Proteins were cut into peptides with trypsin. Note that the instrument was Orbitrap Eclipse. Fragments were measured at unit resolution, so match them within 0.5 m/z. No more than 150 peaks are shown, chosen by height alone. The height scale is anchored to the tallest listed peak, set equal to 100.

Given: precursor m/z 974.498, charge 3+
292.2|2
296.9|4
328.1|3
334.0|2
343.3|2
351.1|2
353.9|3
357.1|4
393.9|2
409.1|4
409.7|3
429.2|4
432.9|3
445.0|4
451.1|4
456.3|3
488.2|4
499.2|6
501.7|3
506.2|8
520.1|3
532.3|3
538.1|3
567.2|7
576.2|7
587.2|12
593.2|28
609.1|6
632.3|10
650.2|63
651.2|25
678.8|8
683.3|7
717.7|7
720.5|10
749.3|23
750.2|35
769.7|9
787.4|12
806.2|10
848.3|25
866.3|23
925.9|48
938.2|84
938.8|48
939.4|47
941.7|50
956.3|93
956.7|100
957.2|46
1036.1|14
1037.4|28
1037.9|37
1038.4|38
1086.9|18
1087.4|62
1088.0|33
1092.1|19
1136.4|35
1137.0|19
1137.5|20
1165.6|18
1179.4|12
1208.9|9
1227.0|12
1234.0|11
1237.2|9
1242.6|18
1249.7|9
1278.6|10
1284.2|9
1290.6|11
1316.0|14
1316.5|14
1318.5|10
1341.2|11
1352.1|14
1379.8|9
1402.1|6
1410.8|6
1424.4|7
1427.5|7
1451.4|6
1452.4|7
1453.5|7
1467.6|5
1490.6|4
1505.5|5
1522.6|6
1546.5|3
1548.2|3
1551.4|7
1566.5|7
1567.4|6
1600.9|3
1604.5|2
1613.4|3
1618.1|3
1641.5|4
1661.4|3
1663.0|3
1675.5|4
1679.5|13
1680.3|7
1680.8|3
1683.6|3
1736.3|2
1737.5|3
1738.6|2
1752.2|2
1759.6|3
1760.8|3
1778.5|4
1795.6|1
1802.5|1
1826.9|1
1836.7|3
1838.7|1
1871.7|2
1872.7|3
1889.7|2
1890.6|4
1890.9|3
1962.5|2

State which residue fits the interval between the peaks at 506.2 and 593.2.
The gap comes to 87.0. The residue that fits is serine (S), residue mass 87.0.

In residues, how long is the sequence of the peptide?
28 residues long.

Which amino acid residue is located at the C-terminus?
Residue: lysine (K).

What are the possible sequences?
LQDVMYDSGIDTLDLPILAVVGSQSSGK
Probability: 0.99

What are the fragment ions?
y5 506.2; y6 593.2; y7 650.2; y8 749.3; y13 1242.6; y19^2 956.7; y24^2 1234.0; b3 357.1; b4 456.3; b5 587.2; b6 750.2; b19^2 1037.9; b20^2 1087.4; b21^2 1136.4; b22^2 1165.6; b23^2 1208.9; b25^2 1316.5; y5-H2O 488.2; y6-NH3 576.2; y7-H2O 632.3; b7-NH3 or y9 848.3; y7 13C 651.2

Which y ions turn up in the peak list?
y5, y6, y7, y8, y13, y19 and y24.

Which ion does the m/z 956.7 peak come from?
The ion y19^2 gives the peak at m/z 956.7; it corresponds to the last 19 residues (IDTLDLPILAVVGSQSSGK), charge 2+.